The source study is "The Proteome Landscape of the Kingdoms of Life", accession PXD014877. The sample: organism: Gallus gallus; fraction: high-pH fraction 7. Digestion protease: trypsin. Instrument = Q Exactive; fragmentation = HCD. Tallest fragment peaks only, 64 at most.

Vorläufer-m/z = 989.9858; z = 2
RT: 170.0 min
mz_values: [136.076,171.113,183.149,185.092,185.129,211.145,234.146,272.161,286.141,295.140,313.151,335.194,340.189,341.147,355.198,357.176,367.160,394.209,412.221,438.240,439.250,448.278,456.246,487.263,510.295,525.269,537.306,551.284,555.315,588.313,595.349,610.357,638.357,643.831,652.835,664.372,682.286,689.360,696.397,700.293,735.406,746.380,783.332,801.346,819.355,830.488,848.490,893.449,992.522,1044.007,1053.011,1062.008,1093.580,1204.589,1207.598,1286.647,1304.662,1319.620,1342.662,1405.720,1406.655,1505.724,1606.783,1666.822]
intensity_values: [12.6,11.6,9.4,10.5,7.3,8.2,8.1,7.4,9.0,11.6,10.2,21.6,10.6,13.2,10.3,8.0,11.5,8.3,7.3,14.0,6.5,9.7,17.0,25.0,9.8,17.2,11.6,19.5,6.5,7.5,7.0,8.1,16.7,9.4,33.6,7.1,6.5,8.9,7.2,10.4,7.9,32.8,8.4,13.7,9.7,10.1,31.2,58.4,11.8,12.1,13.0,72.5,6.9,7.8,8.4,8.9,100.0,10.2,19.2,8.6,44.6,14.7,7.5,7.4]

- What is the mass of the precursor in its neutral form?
  By the relation M = (m/z − 1.00728) × 2, M is 1977.957 Da.

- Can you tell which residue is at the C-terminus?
  Lysine, i.e. K.

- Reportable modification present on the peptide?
  Yes. On the peptide: oxidation on M12.

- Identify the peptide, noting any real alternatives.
  VATTTVSDDVFM[Oxidation]TFITSK - 0.99

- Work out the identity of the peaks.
  234.146 y2
335.194 y3
448.278 y4
595.349 y5
696.397 y6
1204.589 y10
1319.620 y11
1406.655 y12
1505.724 y13
1606.783 y14
171.113 b2
272.161 b3
1342.662 y12-CH4SO
355.198 b4-H2O
456.246 b5-H2O
555.315 b6-H2O

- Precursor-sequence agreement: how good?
  The m/z should be 989.9875 in theory, so the error is -1.7 ppm.

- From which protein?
  Eukaryotic translation initiation factor 3 subunit G (EIF3G, A0A8V0XH34, Gallus gallus), residues 227 to 244.

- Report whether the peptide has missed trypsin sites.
  It has none.